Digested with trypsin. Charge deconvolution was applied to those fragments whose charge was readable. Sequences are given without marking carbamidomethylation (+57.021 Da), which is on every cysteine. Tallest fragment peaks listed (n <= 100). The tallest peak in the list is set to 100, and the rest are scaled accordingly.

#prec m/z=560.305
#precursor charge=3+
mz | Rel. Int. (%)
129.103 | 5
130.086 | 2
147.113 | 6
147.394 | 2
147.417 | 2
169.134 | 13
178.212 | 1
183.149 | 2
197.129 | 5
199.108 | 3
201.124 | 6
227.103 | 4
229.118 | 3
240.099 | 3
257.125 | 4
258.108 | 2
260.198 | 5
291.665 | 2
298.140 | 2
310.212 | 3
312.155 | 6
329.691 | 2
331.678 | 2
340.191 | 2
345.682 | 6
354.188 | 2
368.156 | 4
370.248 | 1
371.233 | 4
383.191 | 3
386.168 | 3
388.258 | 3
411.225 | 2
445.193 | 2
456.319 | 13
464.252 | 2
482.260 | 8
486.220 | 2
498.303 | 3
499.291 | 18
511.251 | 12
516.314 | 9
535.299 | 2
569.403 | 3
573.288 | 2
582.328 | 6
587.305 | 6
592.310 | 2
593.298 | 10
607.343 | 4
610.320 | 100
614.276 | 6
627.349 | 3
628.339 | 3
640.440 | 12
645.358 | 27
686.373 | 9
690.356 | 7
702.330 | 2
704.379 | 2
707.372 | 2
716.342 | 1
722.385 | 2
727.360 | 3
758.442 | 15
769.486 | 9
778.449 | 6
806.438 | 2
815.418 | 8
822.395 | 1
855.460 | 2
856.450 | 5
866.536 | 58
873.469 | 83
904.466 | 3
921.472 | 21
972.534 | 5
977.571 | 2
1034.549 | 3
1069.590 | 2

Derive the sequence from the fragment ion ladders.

Precursor: m/z 560.305; charge: 3+; neutral mass: 1677.893 Da.

Series: y; read from: C-terminus; start: water plus a proton (19.018):
y1 147.113: +128.095 = K
y2 260.198: +113.085 = L/I
y3 388.258: +128.060 = Q
y4 516.314: +128.056 = Q
y5 645.358: +129.044 = E
y6 758.442: +113.084 = L/I
y7 873.469: +115.027 = D
y8 972.534: +99.065 = V
y9 1069.590: +97.056 = P
Remaining mass between the last y ion and MH+: 609.31 = a gap that this step does not resolve

The b-ion series, read from the N-terminus, with a start of 1.007 (one proton):
b2 197.129: +196.122 = a gap that could be P + V
b3 310.212: +113.083 = L/I
b5 482.260: +172.048 = a gap that could be D + G
b6 610.320: +128.060 = Q
b7 707.372: +97.052 = P
b8 806.438: +99.066 = V
b9 921.472: +115.034 = D
b10 1034.549: +113.077 = L/I

Sequence with mass gaps: [196.122]L[172.048]QPVDLEQQLK. Leu and Ile weigh the same, so both are written L.

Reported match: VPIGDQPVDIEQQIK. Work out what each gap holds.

196.122 Da is VP, whose residues add up to 196.121.
172.048 Da is GD, whose residues add up to 172.048.
Whole peptide: calculated 1677.894 Da, measured 1677.893.

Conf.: 0.98
Matched peaks: 147.113 (y1 +K), 260.198 (y2 +I), 388.258 (y3 +Q), 516.314 (y4 +Q), 645.358 (y5 +E), 758.442 (y6 +I), 873.469 (y7 +D), 972.534 (y8 +V), 1069.590 (y9 +P), 535.299 (y9(2+)), 197.129 (b2 +VP), 310.212 (b3 +I), 482.260 (b5 +GD), 610.320 (b6 +Q), 707.372 (b7 +P), 806.438 (b8 +V), 921.472 (b9 +D), 1034.549 (b10 +I), 129.103 (y1-H2O), 130.086 (y1-NH3), 370.248 (y3-H2O), 371.233 (y3-NH3), 498.303 (y4-H2O), 499.291 (y4-NH3), 627.349 (y5-H2O), 855.460 (y7-H2O), 856.450 (y7-NH3), 464.252 (b5-H2O), 592.310 (b6-H2O), 593.298 (b6-NH3), 169.134 (a2), 582.328 (a6), 778.449 (a8), 201.124 (DI-CO internal), 229.118 (DI internal), 240.099 (EQ-H2O internal), 257.125 (QQ internal), 258.108 (EQ internal), 312.155 (PVD internal), 368.156 (EQQ-H2O internal), 383.191 (PIGD internal), 386.168 (EQQ internal), 486.220 (DIEQ internal), 511.251 (PIGDQ internal)